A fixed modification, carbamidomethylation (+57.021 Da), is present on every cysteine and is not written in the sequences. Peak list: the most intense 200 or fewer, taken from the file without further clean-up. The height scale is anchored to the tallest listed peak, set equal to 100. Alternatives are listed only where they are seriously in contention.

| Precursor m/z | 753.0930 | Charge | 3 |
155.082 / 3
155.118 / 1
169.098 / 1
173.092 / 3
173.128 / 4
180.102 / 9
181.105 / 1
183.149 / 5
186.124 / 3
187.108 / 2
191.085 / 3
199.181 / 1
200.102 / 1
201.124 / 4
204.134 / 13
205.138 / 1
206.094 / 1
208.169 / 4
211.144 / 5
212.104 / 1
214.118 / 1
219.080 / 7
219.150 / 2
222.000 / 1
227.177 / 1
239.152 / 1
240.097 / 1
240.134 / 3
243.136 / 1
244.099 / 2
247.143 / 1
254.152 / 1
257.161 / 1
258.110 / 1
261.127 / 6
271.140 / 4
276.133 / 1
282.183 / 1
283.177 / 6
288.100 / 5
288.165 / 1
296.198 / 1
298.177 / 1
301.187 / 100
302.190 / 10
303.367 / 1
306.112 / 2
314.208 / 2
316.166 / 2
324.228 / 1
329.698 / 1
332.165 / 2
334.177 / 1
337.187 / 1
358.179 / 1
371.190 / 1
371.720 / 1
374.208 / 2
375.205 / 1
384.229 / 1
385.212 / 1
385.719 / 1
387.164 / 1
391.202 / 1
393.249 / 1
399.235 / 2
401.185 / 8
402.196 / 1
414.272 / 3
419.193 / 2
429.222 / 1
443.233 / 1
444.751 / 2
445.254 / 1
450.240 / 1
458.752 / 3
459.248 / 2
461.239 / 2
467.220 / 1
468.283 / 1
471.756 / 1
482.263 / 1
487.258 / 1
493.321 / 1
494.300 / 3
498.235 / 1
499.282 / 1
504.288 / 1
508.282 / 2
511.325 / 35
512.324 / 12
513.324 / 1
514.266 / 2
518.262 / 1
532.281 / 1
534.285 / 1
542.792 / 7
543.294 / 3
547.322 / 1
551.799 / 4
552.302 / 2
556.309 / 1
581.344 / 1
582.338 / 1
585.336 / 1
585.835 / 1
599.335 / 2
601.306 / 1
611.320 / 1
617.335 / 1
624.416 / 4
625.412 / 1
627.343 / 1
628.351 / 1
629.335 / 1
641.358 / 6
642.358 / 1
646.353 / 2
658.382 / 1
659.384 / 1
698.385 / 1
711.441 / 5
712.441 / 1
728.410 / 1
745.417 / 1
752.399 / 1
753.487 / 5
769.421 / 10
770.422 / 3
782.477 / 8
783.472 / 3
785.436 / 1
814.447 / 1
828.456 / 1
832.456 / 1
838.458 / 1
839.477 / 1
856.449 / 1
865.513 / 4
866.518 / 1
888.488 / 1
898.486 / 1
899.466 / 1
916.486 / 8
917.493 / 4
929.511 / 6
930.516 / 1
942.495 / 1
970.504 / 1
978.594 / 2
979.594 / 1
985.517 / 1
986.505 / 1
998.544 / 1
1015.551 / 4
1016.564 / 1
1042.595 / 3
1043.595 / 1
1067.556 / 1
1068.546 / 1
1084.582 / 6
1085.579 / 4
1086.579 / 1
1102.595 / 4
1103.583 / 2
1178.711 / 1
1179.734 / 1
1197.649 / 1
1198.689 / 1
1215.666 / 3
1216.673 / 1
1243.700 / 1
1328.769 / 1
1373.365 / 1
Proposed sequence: AAQKLEQFVSILM[Oxidation]ASIPLPGK (prob. 99%)
Elemental formula: C103H173N25O29S
Calculated monoisotopic mass: 2256.2552 Da
Precursor error: +0.9 ppm
Intensity explained: 78%
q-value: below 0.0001
Source protein: Purine nucleoside phosphorylase (PNP, A0ABI7XWD4)
Measured neutral mass: 2256.257 Da
Fragment assignments: {"204.134": "y2", "301.187": "y3", "414.272": "y4", "511.325": "y5", "711.441": "y7", "782.477": "y8", "929.511": "y9", "1042.595": "y10", "271.140": "b3", "399.235": "b4", "641.358": "b6", "769.421": "b7", "385.212": "b7²⁺", "916.486": "b8", "458.752": "b8²⁺", "1015.551": "b9", "508.282": "b9²⁺", "1102.595": "b10", "551.799": "b10²⁺", "1215.666": "b11", "1328.769": "b12", "186.124": "y2-H2O", "187.108": "y2-NH3", "283.177": "y3-H2O", "865.513": "y9-CH4SO", "978.594": "y10-CH4SO", "1178.711": "y12-CH4SO", "898.486": "b8-H2O", "899.466": "b8-NH3", "450.240": "b8-NH3²⁺", "499.282": "b9-H2O²⁺", "1084.582": "b10-H2O", "542.792": "b10-H2O²⁺", "599.335": "b11-H2O²⁺", "155.082": "internal PG", "173.128": "internal SI-CO", "183.149": "internal IP-CO", "191.085": "internal M[Oxidation]A-CO", "199.181": "internal IL-CO", "200.102": "internal AQ", "201.124": "internal SI", "211.144": "internal IP", "219.080": "internal M[Oxidation]A", "219.150": "internal FV-CO", "227.177": "internal IL", "240.097": "internal EQ-H2O", "243.136": "internal LE", "247.143": "internal FV", "257.161": "internal QK", "258.110": "internal EQ", "261.127": "internal LM[Oxidation]", "276.133": "internal QF", "288.100": "internal M[Oxidation]AS-H2O", "296.198": "internal SIL-H2O", "298.177": "internal SIP", "306.112": "internal M[Oxidation]AS", "314.208": "internal SIL", "316.166": "internal FVS-H2O", "324.228": "internal IPL", "332.165": "internal LM[Oxidation]A", "334.177": "internal FVS", "371.190": "internal LEQ", "374.208": "internal ILM[Oxidation]", "375.205": "internal QFV", "419.193": "internal LM[Oxidation]AS", "518.262": "internal LEQF", "205.138": "y2 13C", "302.190": "y3 13C", "512.324": "y5 13C", "513.324": "y5 13C2", "543.294": "b10-H2O²⁺ 13C", "552.302": "b10²⁺ 13C", "642.358": "b6 13C", "712.441": "y7 13C", "770.422": "b7 13C", "866.518": "y9-CH4SO 13C", "917.493": "b8 13C", "930.516": "y9 13C", "979.594": "y10-CH4SO 13C", "1043.595": "y10 13C", "1085.579": "b10-H2O 13C", "1086.579": "b10-H2O 13C2", "1216.673": "b11 13C"}

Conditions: Organism(s): Felis catus. Digestion was done with trypsin. Instrument = Q Exactive HF; fragmentation = HCD.